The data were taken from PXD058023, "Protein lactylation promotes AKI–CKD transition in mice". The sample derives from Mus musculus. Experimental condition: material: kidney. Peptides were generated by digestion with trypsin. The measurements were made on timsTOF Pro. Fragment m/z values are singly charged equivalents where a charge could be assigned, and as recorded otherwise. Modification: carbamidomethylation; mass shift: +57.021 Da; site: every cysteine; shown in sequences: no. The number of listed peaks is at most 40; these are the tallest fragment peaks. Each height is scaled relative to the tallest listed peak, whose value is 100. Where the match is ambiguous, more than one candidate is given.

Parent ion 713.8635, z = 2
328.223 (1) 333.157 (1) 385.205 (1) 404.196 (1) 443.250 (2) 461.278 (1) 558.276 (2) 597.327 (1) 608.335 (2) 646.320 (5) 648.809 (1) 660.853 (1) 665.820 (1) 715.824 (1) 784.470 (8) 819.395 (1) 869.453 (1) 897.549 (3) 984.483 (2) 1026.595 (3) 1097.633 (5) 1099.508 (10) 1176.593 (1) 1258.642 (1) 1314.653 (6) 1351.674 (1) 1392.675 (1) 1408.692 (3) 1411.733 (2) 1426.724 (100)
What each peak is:
- 461.278: y4
- 608.335: y5 +F
- 869.453: y7 +NF
- 984.483: y8 +D
- 1099.508: y9 +D
- 328.223: b2 +LK[+86.0368]
- 443.250: b3 +D
- 558.276: b4 +D
- 819.395: b6 +NF
- 648.809: y10-NH3++
- 1426.724: precursor
Call: LK[+86.0368]DDNFFQVSK
ID confidence: low
Observed mass: 1425.712 Da